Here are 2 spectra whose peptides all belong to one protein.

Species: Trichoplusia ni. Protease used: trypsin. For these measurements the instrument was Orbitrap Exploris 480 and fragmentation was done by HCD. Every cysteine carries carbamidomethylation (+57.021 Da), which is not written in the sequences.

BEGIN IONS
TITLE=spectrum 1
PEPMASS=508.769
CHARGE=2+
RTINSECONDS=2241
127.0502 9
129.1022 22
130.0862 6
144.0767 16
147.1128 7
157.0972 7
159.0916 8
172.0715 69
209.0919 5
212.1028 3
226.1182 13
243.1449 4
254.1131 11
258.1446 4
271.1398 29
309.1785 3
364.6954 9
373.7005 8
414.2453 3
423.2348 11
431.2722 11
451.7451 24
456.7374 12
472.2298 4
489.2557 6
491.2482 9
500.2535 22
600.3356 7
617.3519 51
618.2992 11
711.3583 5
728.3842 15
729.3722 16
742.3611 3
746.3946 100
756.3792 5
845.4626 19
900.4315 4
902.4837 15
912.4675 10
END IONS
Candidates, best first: {"NGVEWRQK": "99%"}
Ion assignments:
746.3946 y5
172.0715 b2
617.3519 y4
271.1398 b3
451.7451 y7++
500.2535 precursor-NH3++
129.1022 y1-H2O
845.4626 y6
144.0767 a2
729.3722 y5-NH3
902.4837 y7
728.3842 y5-H2O
423.2348 y6++
431.2722 y3
254.1131 b3-NH3
364.6954 y5-H2O++
373.7005 y5++
159.0916 immonium W
147.1128 y1
157.0972 internal GV
130.0862 y1-NH3
472.2298 internal EWR
243.1449 a3
258.1446 y2-NH3
414.2453 y3-NH3
309.1785 y4++
742.3611 b6

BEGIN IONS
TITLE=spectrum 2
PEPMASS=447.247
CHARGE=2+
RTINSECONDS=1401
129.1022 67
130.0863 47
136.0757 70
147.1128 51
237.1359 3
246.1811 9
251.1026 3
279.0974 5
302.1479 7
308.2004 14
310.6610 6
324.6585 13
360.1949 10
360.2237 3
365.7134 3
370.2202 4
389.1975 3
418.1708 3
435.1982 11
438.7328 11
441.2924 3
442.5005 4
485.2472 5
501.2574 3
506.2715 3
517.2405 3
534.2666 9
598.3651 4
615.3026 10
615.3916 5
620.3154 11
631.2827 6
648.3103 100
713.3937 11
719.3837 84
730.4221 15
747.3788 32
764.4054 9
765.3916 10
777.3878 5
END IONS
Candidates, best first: {"YDRVNVK": "99%"}
Ion assignments:
648.3103 b5
719.3837 a6
136.0757 immonium Y
129.1022 y1-H2O
147.1128 y1
130.0863 y1-NH3
747.3788 b6
730.4221 y6
308.2004 y5++
324.6585 b5++
438.7328 precursor-NH3++
435.1982 b3
713.3937 y6-NH3
620.3154 a5
246.1811 y2
534.2666 b4
631.2827 b5-NH3
485.2472 internal DRVN
279.0974 b2
615.3916 y5
598.3651 y5-NH3
370.2202 internal RVN
251.1026 a2
418.1708 b3-NH3
506.2715 a4
365.7134 y6++
517.2405 b4-NH3
360.2237 y3

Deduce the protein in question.
Eukaryotic translation initiation factor 3 subunit D (LOC113492047, A0A7E5VA16).

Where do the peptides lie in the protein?
YDRVNVK (202-208), NGVEWRQK (402-409).

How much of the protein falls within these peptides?
Residue count: 15 covered of 553 total (3%).